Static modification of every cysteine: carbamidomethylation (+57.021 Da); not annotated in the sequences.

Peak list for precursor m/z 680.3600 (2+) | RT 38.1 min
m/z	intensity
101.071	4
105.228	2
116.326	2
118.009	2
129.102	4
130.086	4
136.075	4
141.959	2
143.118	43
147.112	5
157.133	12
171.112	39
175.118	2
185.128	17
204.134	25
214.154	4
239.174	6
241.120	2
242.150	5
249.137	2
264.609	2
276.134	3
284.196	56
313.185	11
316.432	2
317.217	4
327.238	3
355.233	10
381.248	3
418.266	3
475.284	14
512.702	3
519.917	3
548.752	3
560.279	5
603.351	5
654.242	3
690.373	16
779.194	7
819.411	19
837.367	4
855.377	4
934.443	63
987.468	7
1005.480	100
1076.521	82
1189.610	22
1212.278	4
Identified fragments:
  147.112 y1 +K
  204.134 y2 +G
  317.217 y3 +I
  418.266 y4 +T
  475.284 y5 +G
  603.351 y6 +Q
  690.373 y7 +S
  819.411 y8 +E
  934.443 y9 +D
  1005.480 y10 +A
  1076.521 y11 +A
  1189.610 y12 +L
  171.112 b2 +GI
  284.196 b3 +L
  355.233 b4 +A
  129.102 y1-H2O
  130.086 y1-NH3
  987.468 y10-H2O
  143.118 a2
  327.238 a4
  157.133 internal LA-CO
  185.128 internal LA
  101.071 Q immonium
Peptide matches:
- GILAADESQGTIGK, probability 0.99
Mods: none | Calculated monoisotopic mass: 1358.7042 Da | Mass error: +0.9 ppm | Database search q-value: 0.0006 | Measured neutral mass: 1358.705 Da

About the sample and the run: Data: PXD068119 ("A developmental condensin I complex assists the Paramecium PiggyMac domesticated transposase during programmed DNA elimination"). The sample comes from Paramecium tetraurelia. Digestion was done with trypsin. Instrument: timsTOF Pro 2.